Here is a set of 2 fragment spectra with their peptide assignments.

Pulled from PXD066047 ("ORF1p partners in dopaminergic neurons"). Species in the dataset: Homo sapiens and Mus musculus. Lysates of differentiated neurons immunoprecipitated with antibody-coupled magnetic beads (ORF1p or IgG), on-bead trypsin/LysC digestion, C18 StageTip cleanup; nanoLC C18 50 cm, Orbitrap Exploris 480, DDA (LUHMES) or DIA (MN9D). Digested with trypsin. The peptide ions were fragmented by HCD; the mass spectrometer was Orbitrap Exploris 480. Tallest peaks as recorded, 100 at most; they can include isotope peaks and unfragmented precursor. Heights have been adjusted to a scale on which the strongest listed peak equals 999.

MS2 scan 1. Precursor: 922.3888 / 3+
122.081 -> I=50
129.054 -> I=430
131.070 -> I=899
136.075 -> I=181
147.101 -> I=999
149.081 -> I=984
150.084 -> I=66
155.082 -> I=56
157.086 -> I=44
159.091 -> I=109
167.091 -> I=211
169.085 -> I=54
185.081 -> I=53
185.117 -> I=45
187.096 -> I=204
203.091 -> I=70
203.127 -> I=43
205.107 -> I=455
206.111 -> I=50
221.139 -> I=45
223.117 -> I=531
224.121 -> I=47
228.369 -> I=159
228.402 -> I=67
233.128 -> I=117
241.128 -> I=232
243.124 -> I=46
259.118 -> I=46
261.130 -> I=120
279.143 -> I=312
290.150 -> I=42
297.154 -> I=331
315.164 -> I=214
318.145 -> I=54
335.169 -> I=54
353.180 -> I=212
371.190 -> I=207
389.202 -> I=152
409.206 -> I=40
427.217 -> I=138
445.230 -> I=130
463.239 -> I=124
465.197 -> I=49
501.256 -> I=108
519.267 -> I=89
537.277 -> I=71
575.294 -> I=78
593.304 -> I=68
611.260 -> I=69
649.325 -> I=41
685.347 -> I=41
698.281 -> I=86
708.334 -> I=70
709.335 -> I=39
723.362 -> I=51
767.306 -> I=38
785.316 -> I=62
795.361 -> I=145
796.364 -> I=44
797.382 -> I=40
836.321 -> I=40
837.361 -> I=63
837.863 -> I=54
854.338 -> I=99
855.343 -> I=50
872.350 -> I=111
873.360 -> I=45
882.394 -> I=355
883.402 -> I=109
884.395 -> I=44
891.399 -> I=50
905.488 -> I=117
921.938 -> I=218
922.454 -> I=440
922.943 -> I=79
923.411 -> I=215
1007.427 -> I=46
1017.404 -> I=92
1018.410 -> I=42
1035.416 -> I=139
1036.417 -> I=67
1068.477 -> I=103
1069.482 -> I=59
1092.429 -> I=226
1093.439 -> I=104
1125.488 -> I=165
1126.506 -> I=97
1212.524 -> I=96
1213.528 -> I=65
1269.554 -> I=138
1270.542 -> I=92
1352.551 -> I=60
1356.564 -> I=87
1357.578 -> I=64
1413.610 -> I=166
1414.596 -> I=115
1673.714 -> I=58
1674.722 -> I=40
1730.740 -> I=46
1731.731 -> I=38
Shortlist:
- HGSGSGQSSSYGPYGSGSGWSSSRGPYE [confident]
Protein match: Hornerin (HRNR, Q86YZ3); Taxon: Homo sapiens; Stretches of unproven order: H1-Q7, P13-Y14, S23-R24, G25-E28
Fragment annotation:
y8 882.394
b12 1092.429
a2 167.091
immonium Y 136.075
y14 1413.610
y10 1125.488
y7 795.361
b11 1035.416
y12 1269.554
b10 872.350
immonium W 159.091
y8 isotope 883.402
b12 isotope 1093.439
y9 1068.477
b10-H2O 854.338
y11 1212.524
b11-H2O 1017.404
y13 1356.564
b8 698.281
y6 708.334
b7 611.260
b11 isotope 1036.417
y11 isotope 1213.528
y13 isotope 1357.578
y16++ 837.361
b9 785.316
b14 1352.551
y9 isotope 1069.482
y16 1673.714
y16++ isotope 837.863
internal YGP 318.145
b10-H2O isotope 855.343
y4 465.197
y17 1730.740
b10 isotope 873.360
y7 isotope 796.364
b11-H2O isotope 1018.410
y16 isotope 1674.722
y6 isotope 709.335
y17 isotope 1731.731
b9-H2O 767.306

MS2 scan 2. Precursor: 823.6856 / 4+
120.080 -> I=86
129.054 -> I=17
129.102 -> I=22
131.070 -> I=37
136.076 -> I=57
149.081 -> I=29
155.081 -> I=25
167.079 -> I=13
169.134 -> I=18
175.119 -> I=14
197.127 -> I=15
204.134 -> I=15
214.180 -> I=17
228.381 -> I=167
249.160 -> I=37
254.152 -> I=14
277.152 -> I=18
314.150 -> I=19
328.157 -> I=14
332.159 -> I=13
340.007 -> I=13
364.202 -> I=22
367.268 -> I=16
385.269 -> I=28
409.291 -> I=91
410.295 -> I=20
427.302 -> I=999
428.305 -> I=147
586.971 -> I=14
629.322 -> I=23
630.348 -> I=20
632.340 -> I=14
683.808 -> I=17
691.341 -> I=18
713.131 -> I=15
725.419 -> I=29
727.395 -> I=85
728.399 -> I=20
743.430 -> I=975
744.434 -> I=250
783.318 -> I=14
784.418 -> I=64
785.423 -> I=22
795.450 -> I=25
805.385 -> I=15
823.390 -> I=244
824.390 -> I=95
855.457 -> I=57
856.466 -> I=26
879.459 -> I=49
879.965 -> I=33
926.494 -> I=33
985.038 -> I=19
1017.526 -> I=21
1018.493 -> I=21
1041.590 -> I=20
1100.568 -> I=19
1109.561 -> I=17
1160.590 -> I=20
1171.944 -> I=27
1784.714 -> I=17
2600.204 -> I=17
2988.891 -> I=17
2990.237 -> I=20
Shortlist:
- IYPVGYFTKENPVKGSPGVPSFAAGPPISEGK selected as M+1 [fairly confident]
Protein match: Corneodesmosin (CDSN, Q15517); Taxon: Homo sapiens; Stretches of unproven order: I1-Y2, P3-V19, P27-E30, G31-K32
Fragment annotation:
immonium F 120.080
y7 727.395
y8 784.418
immonium Y 136.076
y9 855.457
a2 249.160
y10 926.494
y9 isotope 856.466
y13++ 629.322
y8 isotope 785.423
y1-H2O 129.102
y7++ 364.202
b19++ 1017.526
y12 1160.590
y6 630.348
y7 isotope 728.399
b21-H2O++ 1100.568
b2 277.152
b21++ 1109.561
y2 204.134